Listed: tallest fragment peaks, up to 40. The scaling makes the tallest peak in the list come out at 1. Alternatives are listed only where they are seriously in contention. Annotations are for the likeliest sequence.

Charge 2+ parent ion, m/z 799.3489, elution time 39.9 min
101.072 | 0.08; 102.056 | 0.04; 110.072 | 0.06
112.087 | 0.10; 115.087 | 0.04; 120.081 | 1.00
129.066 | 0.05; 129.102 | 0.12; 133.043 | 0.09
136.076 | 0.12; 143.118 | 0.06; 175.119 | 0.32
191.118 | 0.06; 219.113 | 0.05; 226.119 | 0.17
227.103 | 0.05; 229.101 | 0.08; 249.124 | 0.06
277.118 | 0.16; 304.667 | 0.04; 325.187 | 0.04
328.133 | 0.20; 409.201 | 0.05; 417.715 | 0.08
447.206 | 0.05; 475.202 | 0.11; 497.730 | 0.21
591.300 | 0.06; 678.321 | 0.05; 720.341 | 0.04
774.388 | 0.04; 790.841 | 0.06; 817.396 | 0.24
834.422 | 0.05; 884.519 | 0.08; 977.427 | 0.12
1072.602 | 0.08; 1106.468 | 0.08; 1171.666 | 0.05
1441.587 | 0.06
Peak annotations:
- immonium E, 102.056
- immonium R-NH3, 112.087
- immonium F, 120.081
- immonium C(cam), 133.043
- immonium Y, 136.076
- y1, 175.119
- internal AF-CO, 191.118
- internal AF, 219.113
- internal PE, 227.103
- a2, 229.101
- internal FE-CO, 249.124
- internal FE, 277.118
- b3, 328.133
- y6-NH3 2+, 409.201
- y6 2+, 417.715
- a4, 447.206
- b4, 475.202
- y7 2+, 497.730
- y4-NH3, 591.300
- y5-NH3, 720.341
- prec-NH3 2+, 790.841
- y6-NH3, 817.396
- y6, 834.422
- y7-NH3, 977.427
- y8-NH3, 1106.468
Rank 1: C(+39.99)LAFEC(+57.02)PENYRR
Estimated probability: 40%
Observed mass: 1596.683 Da

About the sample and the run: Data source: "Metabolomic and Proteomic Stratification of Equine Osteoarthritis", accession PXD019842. Taxonomy: Equus caballus. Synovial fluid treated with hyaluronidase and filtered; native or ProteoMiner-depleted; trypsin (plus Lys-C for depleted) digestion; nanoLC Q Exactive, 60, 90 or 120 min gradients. Sample details: material: synovial fluid; extract: native (no depletion). The digestion used trypsin. These spectra were measured on Q Exactive.